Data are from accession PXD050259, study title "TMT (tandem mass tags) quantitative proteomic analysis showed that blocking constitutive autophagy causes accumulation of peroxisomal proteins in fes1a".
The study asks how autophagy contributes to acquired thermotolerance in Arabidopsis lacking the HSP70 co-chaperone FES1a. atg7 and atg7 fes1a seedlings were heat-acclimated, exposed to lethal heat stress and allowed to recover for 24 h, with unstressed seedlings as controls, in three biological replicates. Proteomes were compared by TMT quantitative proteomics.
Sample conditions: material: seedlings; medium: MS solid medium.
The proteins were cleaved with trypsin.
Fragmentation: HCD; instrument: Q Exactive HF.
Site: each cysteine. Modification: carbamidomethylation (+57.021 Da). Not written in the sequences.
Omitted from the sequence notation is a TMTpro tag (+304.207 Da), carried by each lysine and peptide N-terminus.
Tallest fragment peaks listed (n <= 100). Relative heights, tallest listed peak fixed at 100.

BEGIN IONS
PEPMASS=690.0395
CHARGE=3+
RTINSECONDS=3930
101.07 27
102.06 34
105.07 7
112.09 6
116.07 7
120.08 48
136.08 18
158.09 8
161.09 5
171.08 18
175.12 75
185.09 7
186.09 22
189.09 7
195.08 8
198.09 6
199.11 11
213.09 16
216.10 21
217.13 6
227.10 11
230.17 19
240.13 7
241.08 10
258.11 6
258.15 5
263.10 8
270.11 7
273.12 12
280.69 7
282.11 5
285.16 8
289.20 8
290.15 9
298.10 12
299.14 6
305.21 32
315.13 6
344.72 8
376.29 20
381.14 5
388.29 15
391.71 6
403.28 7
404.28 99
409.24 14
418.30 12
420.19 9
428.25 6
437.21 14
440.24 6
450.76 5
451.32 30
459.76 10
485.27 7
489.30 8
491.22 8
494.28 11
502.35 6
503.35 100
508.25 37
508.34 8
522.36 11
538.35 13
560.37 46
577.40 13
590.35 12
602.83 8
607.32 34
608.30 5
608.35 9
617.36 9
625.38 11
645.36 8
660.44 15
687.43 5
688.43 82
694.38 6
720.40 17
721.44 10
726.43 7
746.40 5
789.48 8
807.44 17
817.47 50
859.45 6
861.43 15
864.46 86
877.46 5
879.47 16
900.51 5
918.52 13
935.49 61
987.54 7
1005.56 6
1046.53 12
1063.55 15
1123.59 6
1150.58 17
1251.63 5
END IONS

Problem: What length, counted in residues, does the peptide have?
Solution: The peptide has 17 residues.

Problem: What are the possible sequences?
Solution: VVGQETSQAGSLVAFDR (confidence 99%)

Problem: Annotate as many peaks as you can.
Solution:
b2: 503.35
b1: 404.28
y8: 864.46
b4: 688.43
y1: 175.12
y9: 935.49
b5: 817.47
imm. F: 120.08
b3: 560.37
y4: 508.25
imm. E: 102.06
y5: 607.32
cleaved tag: 305.21
imm. Q: 101.07
GQ internal: 186.09
SQ internal: 216.10
a1: 376.29
TS-H2O internal: 171.08
y7: 807.44
y11: 1150.58
y6: 720.40
a4: 660.44
y10: 1063.55
y3: 437.21
b6: 918.52
y2-NH3: 273.12
y10-NH3: 1046.53
y3-NH3: 420.19
y2: 290.15
FD internal: 263.10
y1-NH3: 158.09
a5: 789.48
VGQ internal: 285.16
y4-NH3: 491.22
b7-H2O: 987.54
GSL-H2O internal: 240.13
TS internal: 189.09
QE internal: 258.11
imm. R-NH3: 112.09
SQ-H2O internal: 198.09
b7: 1005.56
GQE internal: 315.13
GSL internal: 258.15
y12: 1251.63
TS-CO internal: 161.09
b6-H2O: 900.51

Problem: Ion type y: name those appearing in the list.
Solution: y1, y2, y3, y4, y5, y6, y7, y8, y9, y10, y11 and y12.